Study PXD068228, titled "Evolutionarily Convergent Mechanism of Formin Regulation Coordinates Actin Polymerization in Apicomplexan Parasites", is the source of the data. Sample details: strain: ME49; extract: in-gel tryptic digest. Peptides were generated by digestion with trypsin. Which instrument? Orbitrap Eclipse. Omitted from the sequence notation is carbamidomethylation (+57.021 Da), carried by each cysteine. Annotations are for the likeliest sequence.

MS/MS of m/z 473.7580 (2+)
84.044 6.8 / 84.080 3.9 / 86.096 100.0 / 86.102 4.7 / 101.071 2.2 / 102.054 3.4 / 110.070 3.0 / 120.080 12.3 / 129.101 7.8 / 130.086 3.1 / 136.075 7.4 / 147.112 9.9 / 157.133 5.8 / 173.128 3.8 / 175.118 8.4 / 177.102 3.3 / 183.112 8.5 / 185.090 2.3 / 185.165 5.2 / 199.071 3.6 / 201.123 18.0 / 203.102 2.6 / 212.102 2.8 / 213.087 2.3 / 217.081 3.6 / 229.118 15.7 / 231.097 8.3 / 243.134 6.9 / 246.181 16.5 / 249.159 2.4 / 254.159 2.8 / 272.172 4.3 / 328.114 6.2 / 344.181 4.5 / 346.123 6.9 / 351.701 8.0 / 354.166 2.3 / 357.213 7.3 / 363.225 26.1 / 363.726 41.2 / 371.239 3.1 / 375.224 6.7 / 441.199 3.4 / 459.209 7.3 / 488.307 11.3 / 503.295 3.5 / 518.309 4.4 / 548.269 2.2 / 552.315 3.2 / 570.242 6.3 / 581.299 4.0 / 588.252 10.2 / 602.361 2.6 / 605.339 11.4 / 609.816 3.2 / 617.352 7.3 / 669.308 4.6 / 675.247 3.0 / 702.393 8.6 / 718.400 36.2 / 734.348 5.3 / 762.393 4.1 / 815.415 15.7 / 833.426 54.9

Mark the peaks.
immonium L/I	86.096
y7+	833.426
y6+	718.400
a2+	201.123
y2+	246.181
y7-H2O+	815.415
b2+	229.118
y4+	488.307
y1+	147.112
int(TE)	231.097
y1-H2O+	129.101
b4+	459.209
y5+	617.352
y3-H2O+	357.213
int(DTE)	346.123
int(EL)	243.134
immonium E-H2O	84.044
y3+	375.224
int(DTE-H2O)	328.114
int(TEL)	344.181
immonium K-NH3	84.080
int(DT-H2O)	199.071
int(DT)	217.081
b4-H2O+	441.199
immonium E	102.054
y1-NH3+	130.086
int(TE-CO)	203.102
int(TE-H2O)	213.087

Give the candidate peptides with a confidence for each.
1. IDTELEVK (99%)

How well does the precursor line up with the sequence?
With a calculated m/z of 473.7582, the error comes to -0.5 ppm.